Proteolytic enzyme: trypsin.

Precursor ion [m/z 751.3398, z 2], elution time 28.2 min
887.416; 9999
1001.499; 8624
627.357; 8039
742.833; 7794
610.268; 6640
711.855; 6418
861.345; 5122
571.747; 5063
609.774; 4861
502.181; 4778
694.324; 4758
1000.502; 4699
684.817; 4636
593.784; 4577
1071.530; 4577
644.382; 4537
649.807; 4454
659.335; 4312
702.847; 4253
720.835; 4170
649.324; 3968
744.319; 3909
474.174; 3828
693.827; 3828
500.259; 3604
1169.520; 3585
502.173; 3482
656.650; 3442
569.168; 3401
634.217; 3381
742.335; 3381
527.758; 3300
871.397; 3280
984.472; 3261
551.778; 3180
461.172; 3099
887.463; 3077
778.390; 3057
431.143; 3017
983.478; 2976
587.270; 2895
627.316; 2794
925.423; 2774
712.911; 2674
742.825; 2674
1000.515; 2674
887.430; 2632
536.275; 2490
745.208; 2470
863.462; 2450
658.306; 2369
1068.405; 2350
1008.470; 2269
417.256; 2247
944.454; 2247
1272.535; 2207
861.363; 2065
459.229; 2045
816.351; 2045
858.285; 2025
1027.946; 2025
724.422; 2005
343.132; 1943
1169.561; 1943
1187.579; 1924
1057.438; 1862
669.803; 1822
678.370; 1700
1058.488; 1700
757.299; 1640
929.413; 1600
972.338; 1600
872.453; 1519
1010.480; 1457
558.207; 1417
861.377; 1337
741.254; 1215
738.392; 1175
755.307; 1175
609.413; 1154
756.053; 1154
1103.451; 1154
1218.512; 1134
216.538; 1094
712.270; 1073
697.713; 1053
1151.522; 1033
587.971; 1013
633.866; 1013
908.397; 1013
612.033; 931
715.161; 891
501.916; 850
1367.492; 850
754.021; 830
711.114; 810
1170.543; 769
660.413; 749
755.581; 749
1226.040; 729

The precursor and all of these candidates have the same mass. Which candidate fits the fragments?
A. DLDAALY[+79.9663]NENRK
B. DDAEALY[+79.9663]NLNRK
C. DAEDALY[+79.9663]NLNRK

C fits best.

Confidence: 99%
Fragment annotation:
mz,ion
417.256,y3
431.143,b4
502.181,b5
527.758,y8-NH3++
536.275,y8++
593.784,y9++
627.357,y5-NH3
644.382,y5
658.306,y10++
684.817,y11-H2O++
693.827,y11++
694.324,y11++ 13C
742.335,p-H2O++
742.825,p-NH3++
858.285,b7
887.416,y6
972.338,b8
983.478,y7-NH3
1000.502,y7
1068.405,b9-NH3
1071.530,y8
1169.520,y9-NH3